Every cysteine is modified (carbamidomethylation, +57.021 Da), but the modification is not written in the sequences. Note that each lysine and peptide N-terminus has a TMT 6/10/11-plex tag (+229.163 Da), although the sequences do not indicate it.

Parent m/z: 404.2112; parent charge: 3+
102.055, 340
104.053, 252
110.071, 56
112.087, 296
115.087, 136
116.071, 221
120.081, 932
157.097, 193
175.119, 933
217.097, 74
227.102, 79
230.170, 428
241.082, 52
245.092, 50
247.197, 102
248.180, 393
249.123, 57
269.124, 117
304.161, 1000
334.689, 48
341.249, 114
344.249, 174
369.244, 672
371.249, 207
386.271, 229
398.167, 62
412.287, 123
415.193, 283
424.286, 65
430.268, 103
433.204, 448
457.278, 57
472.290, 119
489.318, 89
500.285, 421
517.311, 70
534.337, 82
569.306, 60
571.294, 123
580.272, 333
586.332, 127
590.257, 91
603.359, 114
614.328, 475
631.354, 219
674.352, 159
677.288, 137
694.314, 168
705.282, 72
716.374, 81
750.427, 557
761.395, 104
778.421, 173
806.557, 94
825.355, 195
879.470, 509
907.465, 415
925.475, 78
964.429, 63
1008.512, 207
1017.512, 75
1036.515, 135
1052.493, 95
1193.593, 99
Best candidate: RMNFEER
Estimated confidence: high, 99%
Modifications: only the fixed ones; Chemical formula: C48[13C]4H84N15[15N]O15S; Precursor mass error: -0.8 ppm; Explained intensity: 67%; Cleavages seen: 6 of 6
Labelled peaks:
102.055, 340 <immonium E>
104.053, 252 <immonium M>
110.071, 56 <unassigned>
112.087, 296 <immonium R-NH3>
115.087, 136 <unassigned>
116.071, 221 <unassigned>
120.081, 932 <immonium F>
157.097, 193 <unassigned>
175.119, 933 <y1>
217.097, 74 <unassigned>
227.102, 79 <unassigned>
230.170, 428 <tag ion>
241.082, 52 <unassigned>
245.092, 50 <unassigned>
247.197, 102 <unassigned>
248.180, 393 <unassigned>
249.123, 57 <unassigned>
269.124, 117 <unassigned>
304.161, 1000 <y2>
334.689, 48 <unassigned>
341.249, 114 <unassigned>
344.249, 174 <unassigned>
369.244, 672 <unassigned>
371.249, 207 <unassigned>
386.271, 229 <b1>
398.167, 62 <unassigned>
412.287, 123 <unassigned>
415.193, 283 <y3-H2O>
424.286, 65 <unassigned>
430.268, 103 <unassigned>
433.204, 448 <y3>
457.278, 57 <unassigned>
472.290, 119 <unassigned>
489.318, 89 <a2>
500.285, 421 <b2-NH3>
517.311, 70 <b2>
534.337, 82 <unassigned>
569.306, 60 <unassigned>
571.294, 123 <unassigned>
580.272, 333 <y4>
586.332, 127 <unassigned>
590.257, 91 <unassigned>
603.359, 114 <a3>
614.328, 475 <b3-NH3>
631.354, 219 <b3>
674.352, 159 <unassigned>
677.288, 137 <y5-NH3>
694.314, 168 <y5>
705.282, 72 <unassigned>
716.374, 81 <unassigned>
750.427, 557 <a4>
761.395, 104 <b4-NH3>
778.421, 173 <b4>
806.557, 94 <unassigned>
825.355, 195 <y6>
879.470, 509 <a5>
907.465, 415 <b5>
925.475, 78 <unassigned>
964.429, 63 <unassigned>
1008.512, 207 <a6>
1017.512, 75 <unassigned>
1036.515, 135 <b6>
1052.493, 95 <unassigned>
1193.593, 99 <unassigned>

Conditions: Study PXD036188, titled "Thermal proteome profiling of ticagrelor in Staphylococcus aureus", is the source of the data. Sample: Staphylococcus aureus. Conditions of this sample: tmt mix: ticagrelor doses and temperatures (2D thermal proteome profiling). The enzyme used for digestion was trypsin. Mass spectrometer used: Q Exactive.